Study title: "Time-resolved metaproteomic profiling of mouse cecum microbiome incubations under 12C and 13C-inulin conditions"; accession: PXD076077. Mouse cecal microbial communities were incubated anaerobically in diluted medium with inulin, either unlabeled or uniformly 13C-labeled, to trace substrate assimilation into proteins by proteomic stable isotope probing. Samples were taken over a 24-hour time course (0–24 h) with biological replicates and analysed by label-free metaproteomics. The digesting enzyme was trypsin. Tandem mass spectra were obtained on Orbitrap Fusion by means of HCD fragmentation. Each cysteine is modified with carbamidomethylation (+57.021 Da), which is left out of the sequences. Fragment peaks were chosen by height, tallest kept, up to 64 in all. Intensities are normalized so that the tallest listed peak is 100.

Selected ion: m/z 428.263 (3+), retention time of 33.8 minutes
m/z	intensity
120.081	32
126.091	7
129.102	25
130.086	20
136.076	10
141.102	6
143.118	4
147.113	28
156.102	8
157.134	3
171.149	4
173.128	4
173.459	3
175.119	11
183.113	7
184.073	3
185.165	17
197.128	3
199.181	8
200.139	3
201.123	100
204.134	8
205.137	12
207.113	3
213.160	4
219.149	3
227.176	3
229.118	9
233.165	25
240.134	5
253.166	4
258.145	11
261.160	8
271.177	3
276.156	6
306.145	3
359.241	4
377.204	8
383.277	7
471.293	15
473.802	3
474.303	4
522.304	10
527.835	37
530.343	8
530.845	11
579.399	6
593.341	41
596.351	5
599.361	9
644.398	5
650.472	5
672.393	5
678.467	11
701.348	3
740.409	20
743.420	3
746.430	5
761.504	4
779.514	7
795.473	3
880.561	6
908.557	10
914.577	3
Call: DIILRPVVTEK, 99%
Elemental formula: C58H103N15O17; Matched intensity: 40%; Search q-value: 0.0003; Precursor neutral mass: 1281.767 Da; Residues the ladder does not order: D1-I2, L4-R5, P6-V8
Annotated peaks: y1 (147.11); y2 (276.16); y3 (377.20); y6 (672.39); y8++ (471.29); y9++ (527.84); b2 (229.12); y1-H2O (129.10); y1-NH3 (130.09); y2-H2O (258.15); a2 (201.12); int(ILR) (383.28)